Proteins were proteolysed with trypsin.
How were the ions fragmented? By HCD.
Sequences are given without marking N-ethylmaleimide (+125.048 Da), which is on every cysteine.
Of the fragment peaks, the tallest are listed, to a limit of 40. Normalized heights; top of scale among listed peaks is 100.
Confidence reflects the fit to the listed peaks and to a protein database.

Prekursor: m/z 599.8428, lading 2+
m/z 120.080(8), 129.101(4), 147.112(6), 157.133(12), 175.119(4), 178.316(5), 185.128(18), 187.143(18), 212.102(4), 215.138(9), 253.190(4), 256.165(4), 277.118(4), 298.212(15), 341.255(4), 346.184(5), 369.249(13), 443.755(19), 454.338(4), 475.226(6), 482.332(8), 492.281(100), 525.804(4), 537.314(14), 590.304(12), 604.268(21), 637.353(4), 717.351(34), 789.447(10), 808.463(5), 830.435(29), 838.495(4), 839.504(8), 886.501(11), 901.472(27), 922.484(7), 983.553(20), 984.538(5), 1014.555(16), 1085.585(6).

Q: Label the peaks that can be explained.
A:
175.12: y1
346.18: y3
475.23: y4
604.27: y5
717.35: y6
830.44: y7
901.47: y8
1014.56: y9
1085.59: y10
185.13: b2
298.21: b3
369.25: b4
482.33: b5
157.13: a2
341.26: a4
454.34: a5
256.17: int ALA

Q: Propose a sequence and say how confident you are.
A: {"LALALLEEGNR": 0.99}

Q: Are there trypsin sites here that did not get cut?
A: It has none.

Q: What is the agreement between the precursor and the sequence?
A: The theoretical value, m/z 599.8431, yields a relative error of -0.6 ppm.